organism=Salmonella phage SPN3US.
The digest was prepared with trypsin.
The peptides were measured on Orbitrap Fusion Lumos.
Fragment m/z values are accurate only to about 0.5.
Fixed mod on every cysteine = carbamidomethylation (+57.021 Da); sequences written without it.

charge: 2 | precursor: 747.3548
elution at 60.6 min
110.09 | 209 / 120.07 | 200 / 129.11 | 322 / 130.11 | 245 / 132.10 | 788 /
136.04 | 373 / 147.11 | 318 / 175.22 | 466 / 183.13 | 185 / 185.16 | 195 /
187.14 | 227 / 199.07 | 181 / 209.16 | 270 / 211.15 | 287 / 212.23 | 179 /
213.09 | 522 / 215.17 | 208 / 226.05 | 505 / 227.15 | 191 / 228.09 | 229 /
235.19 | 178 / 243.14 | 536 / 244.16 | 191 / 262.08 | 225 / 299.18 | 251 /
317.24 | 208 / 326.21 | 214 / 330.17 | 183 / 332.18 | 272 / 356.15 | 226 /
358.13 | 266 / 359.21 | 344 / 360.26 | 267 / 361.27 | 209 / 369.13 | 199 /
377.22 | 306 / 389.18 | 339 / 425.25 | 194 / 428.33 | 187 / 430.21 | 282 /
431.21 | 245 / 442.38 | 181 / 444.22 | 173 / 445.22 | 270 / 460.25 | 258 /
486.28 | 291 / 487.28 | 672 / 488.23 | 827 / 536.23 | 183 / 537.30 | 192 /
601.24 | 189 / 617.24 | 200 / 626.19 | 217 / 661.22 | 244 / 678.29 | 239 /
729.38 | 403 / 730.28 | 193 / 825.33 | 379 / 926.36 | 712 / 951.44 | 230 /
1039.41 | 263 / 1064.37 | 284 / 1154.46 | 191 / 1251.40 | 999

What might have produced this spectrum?
NQPDITFW[+31.9898]SPTR (90%)

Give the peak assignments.
175.22 y1 +R; 460.25 y4 +SPT; 678.29 y5 +W[+31.9898]; 825.33 y6 +F; 926.36 y7 +T; 1039.41 y8 +I; 1154.46 y9 +D; 1251.40 y10 +P; 626.19 y10(2+); 243.14 b2 +NQ; 356.15 y3-NH3; 661.22 y5-NH3; 226.05 b2-NH3; 215.17 a2; 120.07 imm F

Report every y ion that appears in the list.
y1, y4, y5, y6, y7, y8, y9 and y10.

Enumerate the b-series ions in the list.
b2.